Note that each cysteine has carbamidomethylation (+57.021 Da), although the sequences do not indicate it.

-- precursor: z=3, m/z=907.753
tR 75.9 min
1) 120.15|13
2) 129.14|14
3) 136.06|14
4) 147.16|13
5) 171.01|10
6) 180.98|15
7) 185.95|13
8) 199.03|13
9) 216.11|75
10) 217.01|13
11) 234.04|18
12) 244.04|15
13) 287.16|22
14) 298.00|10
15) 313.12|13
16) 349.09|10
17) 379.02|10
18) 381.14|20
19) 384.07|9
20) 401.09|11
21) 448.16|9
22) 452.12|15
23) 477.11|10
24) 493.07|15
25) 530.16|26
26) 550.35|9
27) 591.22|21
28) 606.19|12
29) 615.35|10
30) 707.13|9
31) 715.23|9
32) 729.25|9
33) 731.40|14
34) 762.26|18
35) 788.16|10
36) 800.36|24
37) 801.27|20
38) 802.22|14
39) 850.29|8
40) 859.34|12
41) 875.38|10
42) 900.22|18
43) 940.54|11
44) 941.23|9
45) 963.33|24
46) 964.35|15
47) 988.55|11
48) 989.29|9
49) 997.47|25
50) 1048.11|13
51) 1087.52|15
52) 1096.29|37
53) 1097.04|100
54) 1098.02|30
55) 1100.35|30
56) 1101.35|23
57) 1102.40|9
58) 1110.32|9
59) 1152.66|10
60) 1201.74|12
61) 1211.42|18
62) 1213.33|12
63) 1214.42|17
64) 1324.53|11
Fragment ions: Imm-F at 120.15 | Imm-Y at 136.06 | y1 at 147.16 | b2-NH3 at 199.03 | b2 at 216.11 | y2 at 234.04 | b3 at 287.16 | y3 at 381.14 | b4-NH3 at 384.07 | b4 at 401.09 | y4 at 452.12 | b5 at 530.16 | y5 at 615.35 | y6 at 729.25 | y19+++ at 731.40 | y7 at 800.36 | y15++ at 859.34 | y16++ at 940.54 | y8 at 963.33 | y8 iso1 at 964.35 | y18++ at 1048.11 | y19++ at 1096.29 | y9 at 1100.35 | y9 iso1 at 1101.35 | y10 at 1213.33
Call: SQANEPTNYDTSSILHYANYAFSK, probability 99%
PTMs: none; Monoisotopic mass: 2720.2354 Da; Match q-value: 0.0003; Protein's organism: Exaiptasia diaphana; Precursor neutral mass: 2720.237 Da; Stretches of unproven order: S1-Q2, T7-N8, D10-I14

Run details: The analysed material came from Exaiptasia diaphana. Experimental condition: material: host tissue fraction (symbionts removed). Digestion of the proteins employed trypsin. Acquisition details: instrument Orbitrap Fusion Lumos, fragmentation HCD. Expect fragment mass errors of up to 0.5 m/z.